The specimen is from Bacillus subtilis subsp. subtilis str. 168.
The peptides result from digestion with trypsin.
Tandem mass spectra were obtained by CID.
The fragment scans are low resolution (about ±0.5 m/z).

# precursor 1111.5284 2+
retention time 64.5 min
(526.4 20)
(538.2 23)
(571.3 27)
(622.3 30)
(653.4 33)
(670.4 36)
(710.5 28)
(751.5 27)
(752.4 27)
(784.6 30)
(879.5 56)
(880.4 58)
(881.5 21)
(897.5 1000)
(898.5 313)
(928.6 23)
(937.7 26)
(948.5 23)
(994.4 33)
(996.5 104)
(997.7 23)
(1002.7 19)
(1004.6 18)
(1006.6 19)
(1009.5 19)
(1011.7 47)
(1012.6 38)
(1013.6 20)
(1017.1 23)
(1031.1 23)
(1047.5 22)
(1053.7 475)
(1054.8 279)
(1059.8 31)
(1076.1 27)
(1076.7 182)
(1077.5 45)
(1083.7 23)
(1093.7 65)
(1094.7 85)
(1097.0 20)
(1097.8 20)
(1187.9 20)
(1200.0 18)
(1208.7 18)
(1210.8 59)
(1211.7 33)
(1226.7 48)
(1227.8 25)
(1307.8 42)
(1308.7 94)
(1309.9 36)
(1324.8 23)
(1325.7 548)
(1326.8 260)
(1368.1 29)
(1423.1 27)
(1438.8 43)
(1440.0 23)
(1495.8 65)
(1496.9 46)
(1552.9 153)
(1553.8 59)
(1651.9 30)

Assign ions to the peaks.
- y4, 538.2
- y8, 996.5
- y10, 1210.8
- y12, 1438.8
- y13, 1495.8
- y15, 1651.9
- b5, 571.3
- b6, 670.4
- b8, 784.6
- b12, 1226.7
- b7-17, 710.5
- b10-18, 994.4
- b12-18, 1208.7
- b13-17, 1308.7
- a11, 1083.7
- y7 or b9, 897.5
- b11-17 or y9-17, 1094.7
- y11 or b13, 1325.7
- y14 or b15-17, 1552.9
- y8 isotope, 997.7
- y10 isotope, 1211.7
- b12 isotope, 1227.8
- b13-17 isotope, 1309.9
- y13 isotope, 1496.9

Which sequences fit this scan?
DVINEVGGIDVDVPFDFDEK
Match probability: 99%

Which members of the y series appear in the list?
y4, y8, y10, y12, y13 and y15.

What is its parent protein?
Polyisoprenyl-teichoic acid--peptidoglycan teichoic acid transferase TagV (tagV, P96499), residues 172 to 191.

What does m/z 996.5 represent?
That's y8 at m/z 996.5, in other words the last 8 residues (VPFDFDEK), charge 1+.